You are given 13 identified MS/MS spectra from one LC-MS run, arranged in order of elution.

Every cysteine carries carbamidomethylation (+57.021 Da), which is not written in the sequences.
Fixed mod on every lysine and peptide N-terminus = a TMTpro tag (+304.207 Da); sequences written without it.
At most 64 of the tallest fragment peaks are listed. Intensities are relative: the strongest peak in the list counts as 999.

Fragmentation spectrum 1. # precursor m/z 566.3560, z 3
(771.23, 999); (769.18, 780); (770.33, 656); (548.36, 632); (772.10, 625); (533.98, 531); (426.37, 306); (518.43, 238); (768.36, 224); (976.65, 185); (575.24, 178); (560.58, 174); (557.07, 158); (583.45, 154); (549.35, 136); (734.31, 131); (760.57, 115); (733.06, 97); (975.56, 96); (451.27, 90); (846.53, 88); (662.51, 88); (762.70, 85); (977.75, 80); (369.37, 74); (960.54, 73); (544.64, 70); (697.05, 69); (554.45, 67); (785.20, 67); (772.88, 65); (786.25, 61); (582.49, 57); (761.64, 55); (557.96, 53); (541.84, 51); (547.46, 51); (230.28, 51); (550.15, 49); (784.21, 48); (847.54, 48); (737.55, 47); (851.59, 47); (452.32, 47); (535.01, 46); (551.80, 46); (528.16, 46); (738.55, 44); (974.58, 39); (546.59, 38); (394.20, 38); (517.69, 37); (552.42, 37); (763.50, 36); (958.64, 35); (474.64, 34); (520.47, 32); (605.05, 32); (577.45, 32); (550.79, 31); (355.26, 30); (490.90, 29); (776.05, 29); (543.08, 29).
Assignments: 451.27 y1 +K; 548.36 y2 +P; 662.51 y3 +N; 846.53 y5 +PS; 960.54 y6 +N; 737.55 b1 +K; 851.59 b2 +N; 426.37 b2++; 518.43 b4++ +PS; 575.24 b5++ +N; 560.58 parent-H2O+++; 549.35 y2 M+1; 847.54 y5 M+1
Proposed peptide: KNPSNPK (near certain, 99%)
Intensity explained: 25%
Species: Homo sapiens

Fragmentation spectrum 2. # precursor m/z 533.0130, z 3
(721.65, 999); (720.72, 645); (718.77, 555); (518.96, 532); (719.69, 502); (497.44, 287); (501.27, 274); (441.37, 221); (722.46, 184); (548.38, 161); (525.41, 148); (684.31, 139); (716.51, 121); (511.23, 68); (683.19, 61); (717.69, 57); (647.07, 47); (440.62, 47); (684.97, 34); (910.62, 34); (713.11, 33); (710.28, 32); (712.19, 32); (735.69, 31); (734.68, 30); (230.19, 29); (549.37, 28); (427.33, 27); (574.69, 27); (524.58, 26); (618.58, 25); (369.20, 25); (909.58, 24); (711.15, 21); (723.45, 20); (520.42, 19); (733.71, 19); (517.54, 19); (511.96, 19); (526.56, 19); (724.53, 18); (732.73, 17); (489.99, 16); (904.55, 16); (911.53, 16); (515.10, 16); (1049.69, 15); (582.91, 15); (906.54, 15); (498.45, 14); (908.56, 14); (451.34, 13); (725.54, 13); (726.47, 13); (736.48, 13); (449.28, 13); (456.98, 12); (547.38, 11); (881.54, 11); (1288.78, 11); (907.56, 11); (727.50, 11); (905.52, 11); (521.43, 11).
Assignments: 548.38 y2 +PK; 716.51 y4 +PA; 618.58 y6++ +SK; 441.37 b3++ +GSK; 525.41 b5++ +PA; 549.37 y2 M+1; 717.69 y4 M+1
Proposed peptide: GSKPAPK (very likely, 90%)
Intensity explained: 13%

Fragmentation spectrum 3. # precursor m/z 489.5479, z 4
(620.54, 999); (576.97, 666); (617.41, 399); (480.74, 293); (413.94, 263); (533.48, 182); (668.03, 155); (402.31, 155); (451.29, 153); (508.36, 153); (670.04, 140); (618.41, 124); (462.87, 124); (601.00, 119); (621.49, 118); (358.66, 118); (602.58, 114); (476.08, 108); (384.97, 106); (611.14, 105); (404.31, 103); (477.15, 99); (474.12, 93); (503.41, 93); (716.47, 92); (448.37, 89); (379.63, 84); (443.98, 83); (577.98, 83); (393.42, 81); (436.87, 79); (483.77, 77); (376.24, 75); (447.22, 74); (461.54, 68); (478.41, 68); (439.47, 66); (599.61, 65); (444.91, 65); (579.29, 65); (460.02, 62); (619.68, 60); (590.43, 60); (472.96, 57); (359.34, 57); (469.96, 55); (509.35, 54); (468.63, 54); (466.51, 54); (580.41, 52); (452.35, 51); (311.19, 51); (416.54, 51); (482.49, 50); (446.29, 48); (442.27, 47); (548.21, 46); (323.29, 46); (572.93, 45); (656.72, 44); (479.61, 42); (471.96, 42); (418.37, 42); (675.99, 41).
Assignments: 451.29 y1 +K; 508.36 y2 +G; 621.49 y3 +I; 448.37 y5++ +HH; 533.48 y7++ +VA; 576.97 y8++ +S; 620.54 y9++ +S; 670.04 y10++ +V; 404.31 b1 +V; 503.41 b2 +V; 617.41 b3 +N; 716.47 b4 +V; 668.03 b10++; 452.35 y1 M+1; 509.35 y2 M+1; 618.41 b3 M+1
Proposed peptide: VVNVSSVAHHIGK (near certain, 99%)
Intensity explained: 48%
Species: Homo sapiens

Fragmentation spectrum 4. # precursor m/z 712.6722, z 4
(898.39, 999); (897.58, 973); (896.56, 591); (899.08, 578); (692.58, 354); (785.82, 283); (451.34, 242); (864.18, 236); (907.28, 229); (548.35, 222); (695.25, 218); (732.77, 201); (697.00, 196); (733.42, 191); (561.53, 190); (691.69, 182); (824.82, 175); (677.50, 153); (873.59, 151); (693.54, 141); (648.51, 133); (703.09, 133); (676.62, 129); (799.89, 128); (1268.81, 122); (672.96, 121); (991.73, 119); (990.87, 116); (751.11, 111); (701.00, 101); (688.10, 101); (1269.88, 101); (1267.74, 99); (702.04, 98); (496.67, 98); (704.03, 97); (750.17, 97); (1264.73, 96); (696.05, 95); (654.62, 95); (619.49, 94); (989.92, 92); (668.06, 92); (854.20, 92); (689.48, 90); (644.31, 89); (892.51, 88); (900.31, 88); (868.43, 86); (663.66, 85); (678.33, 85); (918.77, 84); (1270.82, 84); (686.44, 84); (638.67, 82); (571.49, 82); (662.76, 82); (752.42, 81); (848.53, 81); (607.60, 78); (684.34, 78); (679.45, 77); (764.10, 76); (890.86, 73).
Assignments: 451.34 y1 +K; 571.49 y4++ +EEK; 692.58 y6++ +LE; 750.17 y7++ +D; 864.18 y9++ +PM; 689.48 b4; 561.53 b5++ +K; 854.20 b10++; 918.77 b11++ +E
Proposed peptide: AALEKPMDLEEEKK (very likely, 90%)
Intensity explained: 14%
Species: Homo sapiens

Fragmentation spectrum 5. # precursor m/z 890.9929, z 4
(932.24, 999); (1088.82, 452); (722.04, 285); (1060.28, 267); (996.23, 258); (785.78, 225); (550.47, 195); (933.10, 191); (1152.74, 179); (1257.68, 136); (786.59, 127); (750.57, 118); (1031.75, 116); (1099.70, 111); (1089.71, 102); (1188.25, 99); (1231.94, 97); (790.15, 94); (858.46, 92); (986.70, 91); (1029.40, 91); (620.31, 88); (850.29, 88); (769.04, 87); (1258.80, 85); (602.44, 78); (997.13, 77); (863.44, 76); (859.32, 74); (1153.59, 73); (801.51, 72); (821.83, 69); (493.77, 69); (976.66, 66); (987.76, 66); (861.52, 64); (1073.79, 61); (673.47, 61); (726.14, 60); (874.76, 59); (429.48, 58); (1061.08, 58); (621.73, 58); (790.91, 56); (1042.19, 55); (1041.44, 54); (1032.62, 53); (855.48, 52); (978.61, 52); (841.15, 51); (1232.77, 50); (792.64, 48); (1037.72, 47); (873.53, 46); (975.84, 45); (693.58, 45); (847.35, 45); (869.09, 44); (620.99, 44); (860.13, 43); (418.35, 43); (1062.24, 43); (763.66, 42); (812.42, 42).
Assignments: 932.24 y18++; 996.23 y19++ +Q; 1031.75 y20++ +A; 1060.28 y21++ +G; 1088.82 y22++ +G; 1152.74 y23++ +Q; 769.04 y23+++; 1188.25 y24++ +A; 1231.94 y25++ +S; 418.35 b1 +I; 602.44 b3 +LA; 673.47 b4 +A; 801.51 b5 +Q; 858.46 b6 +G; 986.70 b7 +Q; 1099.70 b8 +L; 550.47 b8++; 1257.68 b10 +SA; 722.04 b12++ +QG; 750.57 b13++ +G; 790.15 y7 or y15++; 987.76 b7 M+1; 1258.80 b10 M+1
Proposed peptide: ILAAQGQLSAQGGAQPSVEAPAAPRPTATQLTR (near certain, 98%)
Intensity explained: 59%
Species: Homo sapiens

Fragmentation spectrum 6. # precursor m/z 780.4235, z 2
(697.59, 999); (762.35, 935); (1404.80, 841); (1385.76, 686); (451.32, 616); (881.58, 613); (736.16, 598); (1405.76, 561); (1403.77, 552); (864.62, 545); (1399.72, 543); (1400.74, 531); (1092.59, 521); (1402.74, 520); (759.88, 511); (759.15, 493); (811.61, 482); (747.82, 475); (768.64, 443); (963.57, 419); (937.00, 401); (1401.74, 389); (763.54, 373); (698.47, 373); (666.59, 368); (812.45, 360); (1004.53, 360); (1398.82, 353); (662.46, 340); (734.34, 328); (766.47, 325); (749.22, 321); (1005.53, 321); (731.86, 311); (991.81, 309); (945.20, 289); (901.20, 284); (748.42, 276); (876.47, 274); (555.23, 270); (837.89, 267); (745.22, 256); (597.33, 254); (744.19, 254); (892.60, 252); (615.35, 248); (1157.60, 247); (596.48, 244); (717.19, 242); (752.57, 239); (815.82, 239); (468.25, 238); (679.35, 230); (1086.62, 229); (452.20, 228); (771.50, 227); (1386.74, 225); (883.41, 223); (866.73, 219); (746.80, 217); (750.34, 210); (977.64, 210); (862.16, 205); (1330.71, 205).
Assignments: 963.57 y8; 1092.59 y9 +E; 468.25 b1 +Y; 597.33 b2 +E; 811.61 b4 +TL; 1086.62 b6 +FQ; 1157.60 b7 +A; 1385.76 b9 +LD; 771.50 parent-H2O++; 1386.74 b9 M+1
Proposed peptide: YETLFQALDR (very likely, 90%)
Intensity explained: 15%
Species: Homo sapiens

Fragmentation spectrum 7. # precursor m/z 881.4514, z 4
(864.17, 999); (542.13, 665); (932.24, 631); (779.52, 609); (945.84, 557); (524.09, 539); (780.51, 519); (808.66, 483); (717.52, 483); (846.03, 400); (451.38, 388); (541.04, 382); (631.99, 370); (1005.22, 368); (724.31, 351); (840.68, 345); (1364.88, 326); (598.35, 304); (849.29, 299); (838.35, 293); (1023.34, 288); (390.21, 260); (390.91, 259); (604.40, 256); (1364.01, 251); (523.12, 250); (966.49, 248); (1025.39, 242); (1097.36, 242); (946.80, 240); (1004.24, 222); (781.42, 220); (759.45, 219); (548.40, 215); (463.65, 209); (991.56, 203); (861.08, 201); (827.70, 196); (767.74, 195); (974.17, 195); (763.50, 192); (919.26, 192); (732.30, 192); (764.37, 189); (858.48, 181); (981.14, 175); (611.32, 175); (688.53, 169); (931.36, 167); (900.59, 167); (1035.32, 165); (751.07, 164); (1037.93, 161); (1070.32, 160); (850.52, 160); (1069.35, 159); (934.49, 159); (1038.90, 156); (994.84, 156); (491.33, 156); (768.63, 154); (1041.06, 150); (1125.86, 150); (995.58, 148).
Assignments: 451.38 y1 +K; 611.32 y2 +C; 779.52 y4 +PA; 390.21 y4++; 808.66 y11++; 1004.24 b16++; 945.84 b15-H2O++; 995.58 y15++ or y6-H2O
Proposed peptide: QQDLNIM(+15.99)VLASSSTVVMQDESFPACK (very likely, 85%)
Intensity explained: 16%
Species: Homo sapiens

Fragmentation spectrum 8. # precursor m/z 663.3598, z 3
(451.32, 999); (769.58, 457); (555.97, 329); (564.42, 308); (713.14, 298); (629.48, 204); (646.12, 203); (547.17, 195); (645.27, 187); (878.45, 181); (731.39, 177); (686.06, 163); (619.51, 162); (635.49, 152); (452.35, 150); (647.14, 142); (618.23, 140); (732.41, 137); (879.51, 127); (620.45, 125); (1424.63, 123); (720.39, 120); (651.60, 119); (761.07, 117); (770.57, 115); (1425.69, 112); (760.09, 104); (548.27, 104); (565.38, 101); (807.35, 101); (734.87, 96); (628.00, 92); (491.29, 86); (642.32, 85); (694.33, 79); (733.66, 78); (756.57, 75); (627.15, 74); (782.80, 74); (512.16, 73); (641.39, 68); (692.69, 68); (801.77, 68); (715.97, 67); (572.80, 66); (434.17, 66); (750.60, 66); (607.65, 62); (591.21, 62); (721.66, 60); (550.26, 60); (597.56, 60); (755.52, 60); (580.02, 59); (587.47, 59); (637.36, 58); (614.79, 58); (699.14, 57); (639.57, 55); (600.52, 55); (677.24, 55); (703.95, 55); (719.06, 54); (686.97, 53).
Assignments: 451.32 y1 +K; 635.49 y3 +IA; 878.45 y5 +EN; 1424.63 y9; 713.14 y9++; 564.42 b2 +VC; 512.16 b5++ +WCL; 555.97 b6++ +S; 677.24 b8++ +EN; 769.58 b10++ +IA; 731.39 y4-H2O; 703.95 y9-H2O++; 452.35 y1 M+1; 565.38 b2 M+1; 879.51 y5 M+1; 1425.69 y9 M+1
Proposed peptide: VCWCLSENIAK (near certain, 98%)
Intensity explained: 45%
Species: Homo sapiens

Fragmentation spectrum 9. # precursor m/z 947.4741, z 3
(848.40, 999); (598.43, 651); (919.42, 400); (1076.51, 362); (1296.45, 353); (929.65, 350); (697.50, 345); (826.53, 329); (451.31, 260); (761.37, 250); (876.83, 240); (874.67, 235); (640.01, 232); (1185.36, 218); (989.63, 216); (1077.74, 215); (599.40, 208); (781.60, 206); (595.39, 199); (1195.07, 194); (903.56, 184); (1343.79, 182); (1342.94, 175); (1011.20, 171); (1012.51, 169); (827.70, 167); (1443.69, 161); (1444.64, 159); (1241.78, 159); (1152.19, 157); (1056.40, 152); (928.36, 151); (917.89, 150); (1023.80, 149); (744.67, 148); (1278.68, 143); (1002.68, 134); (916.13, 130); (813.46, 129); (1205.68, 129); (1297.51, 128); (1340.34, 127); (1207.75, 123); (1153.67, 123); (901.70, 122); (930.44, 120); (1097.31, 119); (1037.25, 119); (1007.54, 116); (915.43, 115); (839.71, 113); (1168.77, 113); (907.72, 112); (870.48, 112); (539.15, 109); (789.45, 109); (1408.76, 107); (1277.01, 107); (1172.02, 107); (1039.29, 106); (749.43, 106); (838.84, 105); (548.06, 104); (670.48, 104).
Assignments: 539.15 y4; 928.36 y7 +FNQ; 1056.40 y8 +Q; 917.89 y15++; 1153.67 y19++; 749.43 b4; 1007.54 b6 +EE; 1207.75 b8 +SL; 1278.68 b9 +A; 1277.01 b19++; 1076.51 b7-H2O
Proposed peptide: TETIEESLAEFTEQFNQLHNR (near certain, 99%)
Intensity explained: 13%
Species: Homo sapiens

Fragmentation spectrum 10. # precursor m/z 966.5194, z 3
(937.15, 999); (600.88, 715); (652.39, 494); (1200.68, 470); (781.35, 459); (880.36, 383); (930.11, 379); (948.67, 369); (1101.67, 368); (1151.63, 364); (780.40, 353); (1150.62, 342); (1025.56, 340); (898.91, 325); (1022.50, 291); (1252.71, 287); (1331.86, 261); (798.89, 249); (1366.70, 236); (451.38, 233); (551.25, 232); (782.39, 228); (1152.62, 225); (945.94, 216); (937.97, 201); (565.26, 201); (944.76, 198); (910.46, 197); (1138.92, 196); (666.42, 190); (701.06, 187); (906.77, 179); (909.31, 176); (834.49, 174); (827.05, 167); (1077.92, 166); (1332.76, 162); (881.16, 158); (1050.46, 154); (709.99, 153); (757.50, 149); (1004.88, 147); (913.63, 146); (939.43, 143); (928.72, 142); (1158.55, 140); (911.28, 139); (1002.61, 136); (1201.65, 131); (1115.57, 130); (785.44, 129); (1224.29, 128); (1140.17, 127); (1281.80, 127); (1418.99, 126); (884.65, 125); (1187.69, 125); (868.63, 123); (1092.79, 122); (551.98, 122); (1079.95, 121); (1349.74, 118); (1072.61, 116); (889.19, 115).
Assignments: 451.38 y1 +K; 565.26 y2 +N; 652.39 y3 +S; 781.35 y4 +E; 910.46 y5 +E; 1025.56 y6 +D; 1252.71 y8 +NL; 1366.70 y9 +N; 898.91 y13++; 948.67 y14++ +V; 1002.61 b7; 1101.67 b8 +V; 1200.68 b9 +V; 600.88 b9++; 1331.86 b10 +M; 666.42 b10++; 709.99 b11++ +S; 880.36 b14++ +LNN; 937.15 b15++ +L; 1224.29 b20++; 701.06 b11-H2O++; 757.50 b12-H2O++ or b5-NH3; 782.39 y4 M+1; 911.28 y5 M+1; 1201.65 b9 M+1; 1332.76 b10 M+1
Proposed peptide: ILGADLDVVMSLNNLDEESNK (near certain, 99%)
Intensity explained: 54%
Species: Homo sapiens

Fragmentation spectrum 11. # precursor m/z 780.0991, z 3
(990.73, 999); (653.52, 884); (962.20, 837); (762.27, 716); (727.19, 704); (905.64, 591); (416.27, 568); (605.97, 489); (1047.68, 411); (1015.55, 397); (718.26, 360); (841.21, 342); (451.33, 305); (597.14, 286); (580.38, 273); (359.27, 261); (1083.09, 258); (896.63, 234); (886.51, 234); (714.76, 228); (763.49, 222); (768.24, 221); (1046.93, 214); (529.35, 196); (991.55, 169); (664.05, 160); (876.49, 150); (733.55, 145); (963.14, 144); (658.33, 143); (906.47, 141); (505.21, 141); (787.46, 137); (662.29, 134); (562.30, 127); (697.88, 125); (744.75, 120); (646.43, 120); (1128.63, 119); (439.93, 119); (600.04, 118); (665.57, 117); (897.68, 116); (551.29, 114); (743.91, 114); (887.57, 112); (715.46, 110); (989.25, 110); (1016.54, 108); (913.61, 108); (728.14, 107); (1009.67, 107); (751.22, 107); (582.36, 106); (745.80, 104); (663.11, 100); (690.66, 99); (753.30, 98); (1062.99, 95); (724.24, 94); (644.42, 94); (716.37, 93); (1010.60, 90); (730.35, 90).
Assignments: 359.27 y3 +LAR; 416.27 y4 +G; 529.35 y5 +L; 658.33 y6 +E; 787.46 y7 +E; 886.51 y8 +V; 1015.55 y9 +E; 1128.63 y10 +L; 665.57 y12++ +NS; 646.43 b3 +EVL; 733.55 b4 +S; 1009.67 b6 +YL; 605.97 b8++ +NS; 662.29 b9++ +L; 727.19 b10++ +E; 841.21 b12++ +VE; 905.64 b13++ +E; 962.20 b14++ +L; 990.73 b15++ +G; 715.46 b4-H2O; 653.52 b9-H2O++; 896.63 b13-H2O++ or b5; 887.57 y8 M+1; 1016.54 y9 M+1
Proposed peptide: EVLSYLNSLEVEELGLAR (near certain, 99%)
Intensity explained: 54%
Species: Homo sapiens

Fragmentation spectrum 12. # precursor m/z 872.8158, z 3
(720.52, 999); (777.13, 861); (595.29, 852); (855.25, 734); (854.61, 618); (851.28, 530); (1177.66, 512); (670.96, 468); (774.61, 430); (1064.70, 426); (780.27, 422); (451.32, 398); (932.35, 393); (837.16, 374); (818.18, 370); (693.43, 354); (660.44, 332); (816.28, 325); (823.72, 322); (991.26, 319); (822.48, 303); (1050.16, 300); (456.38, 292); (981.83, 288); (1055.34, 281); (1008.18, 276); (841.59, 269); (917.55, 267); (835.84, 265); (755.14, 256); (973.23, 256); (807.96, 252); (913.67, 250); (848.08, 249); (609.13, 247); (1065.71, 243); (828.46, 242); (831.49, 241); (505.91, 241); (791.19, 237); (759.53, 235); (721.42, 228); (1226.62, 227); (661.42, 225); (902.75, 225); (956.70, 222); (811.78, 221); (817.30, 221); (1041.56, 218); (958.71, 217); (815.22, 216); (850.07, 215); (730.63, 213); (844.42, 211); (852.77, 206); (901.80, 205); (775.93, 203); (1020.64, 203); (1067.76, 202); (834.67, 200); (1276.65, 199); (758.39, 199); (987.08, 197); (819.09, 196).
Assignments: 816.28 y7; 917.55 y8 +T; 1064.70 y9 +F; 1177.66 y10 +I; 1276.65 y11 +V; 774.61 b4; 456.38 b5++ +H; 505.91 b6++ +V; 1226.62 b8 +SE; 670.96 b9++ +N; 720.52 b10++ +V; 777.13 b11++ +I; 958.71 b14++ +FTD; 1008.18 b15++ +V; 841.59 b12-H2O++; 817.30 y7 M+1; 1065.71 y9 M+1
Proposed peptide: ENILHVSENVIFTDVNSILR (near certain, 99%)
Intensity explained: 32%
Species: Homo sapiens

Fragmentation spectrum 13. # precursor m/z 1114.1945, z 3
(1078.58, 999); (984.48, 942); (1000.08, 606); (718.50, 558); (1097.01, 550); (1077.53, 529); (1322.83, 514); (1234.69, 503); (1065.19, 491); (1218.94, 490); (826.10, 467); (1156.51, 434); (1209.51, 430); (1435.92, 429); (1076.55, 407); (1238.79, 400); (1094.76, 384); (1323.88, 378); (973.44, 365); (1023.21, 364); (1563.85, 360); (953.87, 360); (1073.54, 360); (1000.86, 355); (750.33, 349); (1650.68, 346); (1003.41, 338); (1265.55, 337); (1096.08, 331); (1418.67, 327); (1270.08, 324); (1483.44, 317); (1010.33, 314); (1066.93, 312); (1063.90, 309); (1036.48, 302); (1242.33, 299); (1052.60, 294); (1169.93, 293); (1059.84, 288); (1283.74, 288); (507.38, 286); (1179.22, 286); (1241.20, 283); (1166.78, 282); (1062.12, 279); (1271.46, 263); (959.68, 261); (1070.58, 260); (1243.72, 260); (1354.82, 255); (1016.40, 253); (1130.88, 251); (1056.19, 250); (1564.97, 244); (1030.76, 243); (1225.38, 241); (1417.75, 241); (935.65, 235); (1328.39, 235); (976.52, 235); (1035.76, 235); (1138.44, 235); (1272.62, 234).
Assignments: 507.38 y4; 750.33 y6 +NE; 984.48 y8 +SF; 1156.51 y10 +GD; 1271.46 y11 +D; 953.87 y17++; 1010.33 y18++ +L; 1066.93 y19++ +I; 1094.76 b7; 1322.83 b9 +DI; 1435.92 b10 +L; 1563.85 b11 +Q; 1000.08 b15++; 1035.76 b16++ +A; 1179.22 b19++ +DGD; 1417.75 b23++; 1483.44 b24++ +M; 1138.44 y10-H2O; 1272.62 y11 M+1; 1323.88 b9 M+1; 1564.97 b11 M+1
Proposed peptide: LLASEIYDILQSSNM(+15.99)ADGDSFNEMNSR (very likely, 90%)
Intensity explained: 34%
Species: Homo sapiens

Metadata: The sample was prepared from Homo sapiens. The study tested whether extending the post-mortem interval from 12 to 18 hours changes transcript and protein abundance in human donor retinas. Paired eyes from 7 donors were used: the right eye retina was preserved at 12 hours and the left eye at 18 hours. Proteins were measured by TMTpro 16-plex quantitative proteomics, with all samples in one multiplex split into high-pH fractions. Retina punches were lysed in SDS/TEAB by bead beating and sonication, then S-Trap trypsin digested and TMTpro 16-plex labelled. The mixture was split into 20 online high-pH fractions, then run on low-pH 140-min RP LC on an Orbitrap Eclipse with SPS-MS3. Sample details: material: retina (macular punch inferior to fovea); mixed in multiplex: post-mortem interval 12 h and 18 h, 7 donors; fraction: high pH fraction 28% acetonitrile. The proteins underwent trypsin digestion. The instrument in this experiment was Orbitrap Eclipse; ions were fragmented by CID. The fragment scans are low resolution (about ±0.5 m/z).